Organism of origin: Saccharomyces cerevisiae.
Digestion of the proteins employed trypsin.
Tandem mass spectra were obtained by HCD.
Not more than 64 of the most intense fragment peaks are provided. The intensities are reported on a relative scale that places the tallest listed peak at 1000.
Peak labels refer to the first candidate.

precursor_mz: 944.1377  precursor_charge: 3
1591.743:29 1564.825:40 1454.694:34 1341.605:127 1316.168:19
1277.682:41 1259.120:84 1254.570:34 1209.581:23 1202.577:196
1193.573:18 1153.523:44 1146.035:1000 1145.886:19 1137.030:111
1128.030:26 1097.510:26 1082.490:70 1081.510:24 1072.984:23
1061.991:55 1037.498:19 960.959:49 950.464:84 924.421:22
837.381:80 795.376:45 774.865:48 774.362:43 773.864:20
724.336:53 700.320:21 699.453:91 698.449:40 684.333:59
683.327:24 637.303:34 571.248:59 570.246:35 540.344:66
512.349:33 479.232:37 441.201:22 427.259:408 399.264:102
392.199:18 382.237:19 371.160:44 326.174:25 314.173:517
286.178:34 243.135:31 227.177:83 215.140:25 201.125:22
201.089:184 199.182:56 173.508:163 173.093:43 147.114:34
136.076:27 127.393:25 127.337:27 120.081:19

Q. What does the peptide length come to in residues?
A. 28 residues in total.

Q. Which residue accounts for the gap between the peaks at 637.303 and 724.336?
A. A difference of 87.033 is observed; it matches serine (S), residue mass 87.032.

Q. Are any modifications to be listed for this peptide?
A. No reportable modification.

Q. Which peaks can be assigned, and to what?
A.
147.114 → y1
392.199 → y3
479.232 → y4
637.303 → y6
724.336 → y7
795.376 → y8
924.421 → y9
1082.490 → y11
1153.523 → y12
1254.570 → y13
1341.605 → y14
1454.694 → y15
1591.743 → y16
960.959 → y19++
1061.991 → y21++
1097.510 → y22++
1146.035 → y23++
1202.577 → y24++
1259.120 → y25++
201.089 → b2
314.173 → b3
427.259 → b4
540.344 → b5
1137.030 → y23-H2O++
1193.573 → y24-H2O++
173.093 → a2
286.178 → a3
399.264 → a4
512.349 → a5
199.182 → int(II-CO)
201.125 → int(LS)
215.140 → int(EI-CO)
227.177 → int(II)
243.135 → int(EI)
371.160 → int(PASD)

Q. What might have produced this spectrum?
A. AEIIIPASDLSEHISTAGTEASGTSNMK
Confidence: 99%

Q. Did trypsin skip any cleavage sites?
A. Zero missed sites.

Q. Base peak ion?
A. That peak, m/z 1146.035, is y23++: the last 23 residues (PASDLSEHISTAGTEASGTSNMK), charge 2+.